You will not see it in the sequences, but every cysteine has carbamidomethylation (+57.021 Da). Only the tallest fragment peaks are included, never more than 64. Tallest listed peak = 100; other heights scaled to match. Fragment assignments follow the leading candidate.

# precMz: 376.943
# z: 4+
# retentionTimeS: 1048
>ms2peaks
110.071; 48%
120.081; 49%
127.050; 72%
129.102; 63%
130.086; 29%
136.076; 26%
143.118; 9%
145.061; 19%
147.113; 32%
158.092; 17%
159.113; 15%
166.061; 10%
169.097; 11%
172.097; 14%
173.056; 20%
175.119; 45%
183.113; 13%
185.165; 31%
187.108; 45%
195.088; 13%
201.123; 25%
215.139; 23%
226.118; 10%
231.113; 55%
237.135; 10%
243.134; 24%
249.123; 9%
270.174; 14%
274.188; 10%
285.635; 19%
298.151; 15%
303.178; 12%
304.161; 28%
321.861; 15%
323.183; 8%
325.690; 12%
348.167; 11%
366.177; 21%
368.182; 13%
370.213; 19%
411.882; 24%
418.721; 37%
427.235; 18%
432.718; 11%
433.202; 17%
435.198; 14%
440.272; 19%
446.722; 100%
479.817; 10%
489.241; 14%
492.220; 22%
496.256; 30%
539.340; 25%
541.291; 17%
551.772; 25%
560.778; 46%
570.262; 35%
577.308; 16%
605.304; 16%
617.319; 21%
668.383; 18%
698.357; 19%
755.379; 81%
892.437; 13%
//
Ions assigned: 175.119 is y1 | 304.161 is y2 | 433.202 is y3 | 570.262 is y4 | 285.635 is y4(2+) | 698.357 is y5 | 755.379 is y6 | 892.437 is y7 | 446.722 is y7(2+) | 298.151 is y7(3+) | 496.256 is y8(2+) | 560.778 is y9(2+) | 617.319 is y10(2+) | 411.882 is y10(3+) | 173.056 is b2 | 158.092 is y1-NH3 | 551.772 is y9-H2O(2+) | 145.061 is a2 | 323.183 is int(HGK) | 348.167 is int(EVH-H2O) | 366.177 is int(EVH) | 110.071 is imm(H)
Ranking:
  GDVIEVHGKHEER - 99%
Formula: C63H101N21O22
Theoretical neutral mass: 1503.7430 Da
Protein match: Alpha-crystallin B chain (CRYAB, P02511)
Order taken from the database: G1-D2

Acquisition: The sample is from Homo sapiens. Conditions of this sample: clinical group: histologically normal; time: adult; material: frontal cortex; extract: basic reversed-phase peptide fractionation; method: basic reversed-phase fractionation, LTQ Orbitrap Elite; fraction: 06. Fragmented using HCD.